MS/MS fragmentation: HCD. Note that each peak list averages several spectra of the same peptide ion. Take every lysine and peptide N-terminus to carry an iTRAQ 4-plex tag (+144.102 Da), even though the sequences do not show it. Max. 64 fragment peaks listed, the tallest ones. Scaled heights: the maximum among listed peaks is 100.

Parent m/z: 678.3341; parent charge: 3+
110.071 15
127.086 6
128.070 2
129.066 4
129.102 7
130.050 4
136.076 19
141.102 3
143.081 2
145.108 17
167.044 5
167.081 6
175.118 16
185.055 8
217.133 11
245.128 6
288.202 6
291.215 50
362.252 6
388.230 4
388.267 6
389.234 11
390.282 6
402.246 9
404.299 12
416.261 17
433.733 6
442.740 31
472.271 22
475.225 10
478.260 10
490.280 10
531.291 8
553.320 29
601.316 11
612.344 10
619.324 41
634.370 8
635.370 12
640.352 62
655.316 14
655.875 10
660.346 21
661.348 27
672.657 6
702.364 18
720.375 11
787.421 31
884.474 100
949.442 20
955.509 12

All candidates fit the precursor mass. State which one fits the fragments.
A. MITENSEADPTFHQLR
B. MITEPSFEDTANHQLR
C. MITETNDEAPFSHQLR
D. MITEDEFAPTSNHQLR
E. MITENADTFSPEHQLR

C, peptide MITETNDEAPFSHQLR.

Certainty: 99%
Fragment assignments: 884.474 y7+, 640.352 y5+, 619.324 b4+, 787.421 y6+, 442.740 y7++, 553.320 y4+, 472.271 b3-H2O+, 949.442 b7+, 702.364 b5-H2O+, 416.261 y3+, 145.108 cleaved tag, 175.118 y1+, 110.071 imm H, 955.509 y8+, 217.133 int(PF-CO), 720.375 b5+, 601.316 b4-H2O+, 389.234 b2+, 490.280 b3+, 478.260 y8++, 288.202 y2+, 433.733 y7-H2O++, 672.657 precursor-NH3+++, 245.128 int(PF)